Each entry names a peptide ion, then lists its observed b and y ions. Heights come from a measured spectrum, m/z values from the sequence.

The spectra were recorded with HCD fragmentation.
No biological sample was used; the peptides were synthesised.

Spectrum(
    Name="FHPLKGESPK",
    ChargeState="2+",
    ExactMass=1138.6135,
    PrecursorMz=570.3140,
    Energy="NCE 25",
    ms2=[
    (147.113,1,"y1"),
    (244.166,2,"y2"),
    (285.135,85,"b2"),
    (331.198,2,"y3"),
    (382.187,1,"b3"),
    (428.250,6,"y8^2"),
    (448.735,1,"b8^2"),
    (460.240,1,"y4"),
    (495.271,1,"b4"),
    (496.780,7,"y9^2"),
    (517.262,2,"y5"),
    (623.366,1,"b5"),
    (645.357,2,"y6"),
    (758.441,1,"y7"),
    (809.430,1,"b7"),
    (855.493,100,"y8"),
    (896.462,1,"b8")
]
)

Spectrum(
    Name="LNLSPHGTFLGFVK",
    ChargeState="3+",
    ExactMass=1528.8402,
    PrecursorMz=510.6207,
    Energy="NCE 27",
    ms2=[
    (147.113,9,"y1"),
    (228.134,50,"b2"),
    (246.181,6,"y2"),
    (282.181,1,"y5^2"),
    (331.685,1,"b6^2"),
    (341.218,3,"b3"),
    (393.250,1,"y3"),
    (428.250,1,"b4"),
    (450.271,9,"y4"),
    (503.279,54,"y9^2"),
    (551.806,86,"y10^2"),
    (563.355,4,"y5"),
    (595.322,39,"y11^2"),
    (651.864,74,"y12^2"),
    (708.885,100,"y13^2"),
    (710.424,4,"y6"),
    (811.471,4,"y7"),
    (868.493,23,"y8"),
    (967.500,1,"b9"),
    (1005.552,7,"y9"),
    (1102.604,14,"y10"),
    (1137.605,1,"b11"),
    (1189.636,4,"y11"),
    (1284.674,1,"b12")
]
)

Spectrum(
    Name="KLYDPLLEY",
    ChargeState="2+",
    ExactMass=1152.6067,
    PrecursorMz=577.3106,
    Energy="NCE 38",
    ms2=[
    (182.081,100,"y1"),
    (242.186,5,"b2"),
    (311.124,4,"y2"),
    (405.250,13,"b3"),
    (424.208,1,"y3"),
    (520.277,57,"b4"),
    (617.329,16,"b5"),
    (730.413,72,"b6"),
    (843.497,22,"b7"),
    (972.540,7,"b8")
]
)